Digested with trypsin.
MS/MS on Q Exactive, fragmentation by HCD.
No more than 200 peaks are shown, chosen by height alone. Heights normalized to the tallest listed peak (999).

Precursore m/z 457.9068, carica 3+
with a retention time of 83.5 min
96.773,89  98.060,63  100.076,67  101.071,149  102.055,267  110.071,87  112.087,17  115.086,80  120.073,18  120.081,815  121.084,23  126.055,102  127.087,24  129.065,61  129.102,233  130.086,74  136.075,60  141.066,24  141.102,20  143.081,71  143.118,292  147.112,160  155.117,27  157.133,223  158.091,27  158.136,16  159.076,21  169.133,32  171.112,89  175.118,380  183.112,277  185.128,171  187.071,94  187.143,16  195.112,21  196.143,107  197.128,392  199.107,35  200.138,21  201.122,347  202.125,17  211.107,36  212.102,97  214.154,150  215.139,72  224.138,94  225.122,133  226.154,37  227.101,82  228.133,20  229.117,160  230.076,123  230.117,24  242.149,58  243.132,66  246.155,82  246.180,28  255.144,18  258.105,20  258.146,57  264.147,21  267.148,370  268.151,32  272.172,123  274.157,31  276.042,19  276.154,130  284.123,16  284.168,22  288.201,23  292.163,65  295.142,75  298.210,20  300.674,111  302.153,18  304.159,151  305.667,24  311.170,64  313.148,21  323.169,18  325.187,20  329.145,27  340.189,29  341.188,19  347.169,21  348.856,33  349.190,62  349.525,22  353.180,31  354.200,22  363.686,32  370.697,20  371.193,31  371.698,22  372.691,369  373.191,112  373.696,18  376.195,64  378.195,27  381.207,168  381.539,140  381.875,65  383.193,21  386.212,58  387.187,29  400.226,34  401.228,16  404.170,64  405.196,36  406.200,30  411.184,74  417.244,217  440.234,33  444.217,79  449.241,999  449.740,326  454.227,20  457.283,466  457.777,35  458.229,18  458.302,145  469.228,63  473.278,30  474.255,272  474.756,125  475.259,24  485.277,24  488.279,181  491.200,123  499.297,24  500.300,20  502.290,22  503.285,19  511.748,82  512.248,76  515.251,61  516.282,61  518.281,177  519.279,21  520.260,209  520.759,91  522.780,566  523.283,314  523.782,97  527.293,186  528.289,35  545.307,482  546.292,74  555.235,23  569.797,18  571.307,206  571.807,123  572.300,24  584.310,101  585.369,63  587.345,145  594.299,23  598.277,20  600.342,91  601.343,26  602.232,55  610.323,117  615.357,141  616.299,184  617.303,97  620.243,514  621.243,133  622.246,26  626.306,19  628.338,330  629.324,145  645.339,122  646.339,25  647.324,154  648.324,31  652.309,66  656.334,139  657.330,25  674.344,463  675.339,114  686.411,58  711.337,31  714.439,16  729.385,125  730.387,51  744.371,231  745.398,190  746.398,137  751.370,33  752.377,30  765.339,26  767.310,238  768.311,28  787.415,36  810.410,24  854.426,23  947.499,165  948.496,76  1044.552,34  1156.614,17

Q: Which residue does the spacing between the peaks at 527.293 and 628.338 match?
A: Here the gap is 101.045, a match for threonine (T) with its residue mass of 101.048.

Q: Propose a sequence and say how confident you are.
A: ALRGETPELEEK
Probability correct: 99%

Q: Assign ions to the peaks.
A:
102.06,immonium E
112.09,immonium R-17
129.10,y(1)-18
130.09,y(1)-17
147.11,y(1)
157.13,a(2)
158.14,a(2) iso1
185.13,b(2)
255.14,b(5)-18(2+)
258.15,y(2)-18
264.15,b(5)(2+)
276.15,y(2)
305.67,b(6)-18(2+)
363.69,y(6)-18(2+)
372.69,y(6)(2+)
373.19,y(6)(2+) iso1
373.70,y(6)(2+) iso2
387.19,y(3)-18
405.20,y(3)
499.30,a(5)
518.28,y(4)
519.28,y(4) iso1
527.29,b(5)
594.30,y(10)(2+)
600.34,a(6)
601.34,a(6) iso1
610.32,b(6)-18
628.34,b(6)
647.32,y(5)
648.32,y(5) iso1
744.37,y(6)
854.43,b(8)

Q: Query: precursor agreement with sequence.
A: With a calculated m/z of 457.9087, the error comes to -4.1 ppm.